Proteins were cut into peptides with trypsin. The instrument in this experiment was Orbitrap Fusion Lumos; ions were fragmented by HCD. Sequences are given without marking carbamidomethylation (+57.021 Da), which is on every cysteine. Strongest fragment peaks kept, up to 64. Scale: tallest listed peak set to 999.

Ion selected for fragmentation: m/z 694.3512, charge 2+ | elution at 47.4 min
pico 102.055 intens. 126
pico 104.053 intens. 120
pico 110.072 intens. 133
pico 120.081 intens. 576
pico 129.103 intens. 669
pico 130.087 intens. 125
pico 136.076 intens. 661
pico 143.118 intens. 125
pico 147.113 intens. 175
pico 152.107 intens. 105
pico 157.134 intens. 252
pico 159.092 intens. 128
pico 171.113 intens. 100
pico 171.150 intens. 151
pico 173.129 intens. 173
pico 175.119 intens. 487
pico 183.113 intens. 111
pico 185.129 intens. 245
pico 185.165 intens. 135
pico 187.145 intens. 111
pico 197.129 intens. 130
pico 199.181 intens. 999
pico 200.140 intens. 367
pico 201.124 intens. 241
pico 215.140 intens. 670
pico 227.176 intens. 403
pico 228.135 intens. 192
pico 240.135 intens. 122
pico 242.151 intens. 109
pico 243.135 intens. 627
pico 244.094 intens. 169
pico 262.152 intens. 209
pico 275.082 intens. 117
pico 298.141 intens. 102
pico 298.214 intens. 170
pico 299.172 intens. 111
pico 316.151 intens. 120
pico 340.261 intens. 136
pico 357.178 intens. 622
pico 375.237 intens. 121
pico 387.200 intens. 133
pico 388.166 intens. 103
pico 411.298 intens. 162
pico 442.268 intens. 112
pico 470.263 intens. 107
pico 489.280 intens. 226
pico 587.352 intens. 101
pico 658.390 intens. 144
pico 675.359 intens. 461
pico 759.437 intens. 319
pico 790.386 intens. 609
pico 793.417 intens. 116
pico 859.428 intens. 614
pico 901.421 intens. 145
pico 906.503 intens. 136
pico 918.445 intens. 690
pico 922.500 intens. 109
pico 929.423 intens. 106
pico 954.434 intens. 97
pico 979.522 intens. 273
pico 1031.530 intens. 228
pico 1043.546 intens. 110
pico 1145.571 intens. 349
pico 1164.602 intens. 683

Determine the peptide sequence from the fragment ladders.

The precursor m/z of 694.3512 at charge 2+ translates to a neutral mass of 1386.688 Da.

In the y series, reading runs from the C-terminus and begins at water plus a proton (19.018):
y1 175.119: +156.101 = R
y2 262.152: +87.033 = S
y3 375.237: +113.085 = L/I
y4 489.280: +114.043 = N
y5 675.359: +186.079 = W
y6 790.386: +115.027 = D
y7 918.445: +128.059 = Q
y8 1031.530: +113.085 = L/I
y9 1145.571: +114.041 = N
Taking the last y ion from MH+ leaves 242.12 = a mass that would fit E + L/I, or K + N

Reading the b ions from the N-terminus, with a proton (1.007) as the start:
b2 243.135: +242.128 = a mass that would fit E + L/I, or K + N
b3 357.178: +114.043 = N
b4 470.263: +113.085 = L/I

From these steps alone: [242.128]NLQDWNLSR. L is written for L/I.

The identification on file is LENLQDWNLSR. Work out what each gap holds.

242.128 = LE (calculated 242.127)
The peptide's calculated mass is 1386.689 Da.

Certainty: near certain, 99%
Peaks accounted for: 102.055: imm E, 159.092: imm W, 175.119: y1, 215.140: a2, 243.135: b2, 262.152: y2, 357.178: b3, 375.237: y3, 442.268: a4, 470.263: b4, 489.280: y4, 675.359: y5, 790.386: y6, 901.421: y7-NH3, 918.445: y7, 1031.530: y8, 1145.571: y9